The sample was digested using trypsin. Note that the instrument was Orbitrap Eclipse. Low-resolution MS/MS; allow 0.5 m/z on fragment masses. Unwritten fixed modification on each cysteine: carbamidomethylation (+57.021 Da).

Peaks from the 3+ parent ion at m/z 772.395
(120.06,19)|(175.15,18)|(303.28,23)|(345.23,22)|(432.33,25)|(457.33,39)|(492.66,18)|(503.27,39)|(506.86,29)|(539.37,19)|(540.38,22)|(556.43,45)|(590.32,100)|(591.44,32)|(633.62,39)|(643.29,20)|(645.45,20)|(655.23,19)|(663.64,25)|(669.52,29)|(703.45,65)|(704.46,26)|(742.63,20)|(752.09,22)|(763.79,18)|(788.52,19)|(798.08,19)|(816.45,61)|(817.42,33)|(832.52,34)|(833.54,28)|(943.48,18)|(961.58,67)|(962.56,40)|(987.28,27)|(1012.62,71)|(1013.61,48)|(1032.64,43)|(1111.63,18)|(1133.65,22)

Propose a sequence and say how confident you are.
{"TLHFM(ox)GLPVVATAEELSAEQR": 0.99}

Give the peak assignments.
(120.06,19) [imm F]|(175.15,18) [y1+]|(303.28,23) [y2+]|(345.23,22) [n/a]|(432.33,25) [y3+]|(457.33,39) [b8++]|(492.66,18) [n/a]|(503.27,39) [y4+]|(506.86,29) [b9++]|(539.37,19) [n/a]|(540.38,22) [n/a]|(556.43,45) [b10++]|(590.32,100) [y5+]|(591.44,32) [y5+ M+1]|(633.62,39) [b12-H2O++]|(643.29,20) [n/a]|(645.45,20) [n/a]|(655.23,19) [n/a]|(663.64,25) [n/a]|(669.52,29) [n/a]|(703.45,65) [y6+ or b6+]|(704.46,26) [n/a]|(742.63,20) [b14++]|(752.09,22) [n/a]|(763.79,18) [n/a]|(788.52,19) [a7+]|(798.08,19) [b15-H2O++ or y15-H2O++]|(816.45,61) [b7+]|(817.42,33) [b7+ M+1]|(832.52,34) [y7+]|(833.54,28) [n/a]|(943.48,18) [y8-H2O+]|(961.58,67) [y8+]|(962.56,40) [y8+ M+1]|(987.28,27) [n/a]|(1012.62,71) [b9+]|(1013.61,48) [b9+ M+1]|(1032.64,43) [y9+]|(1111.63,18) [b10+]|(1133.65,22) [y10+]

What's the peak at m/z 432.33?
The identity of the m/z 432.33 peak is y3+: the last 3 residues (EQR), charge 1+.

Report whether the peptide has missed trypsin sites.
No.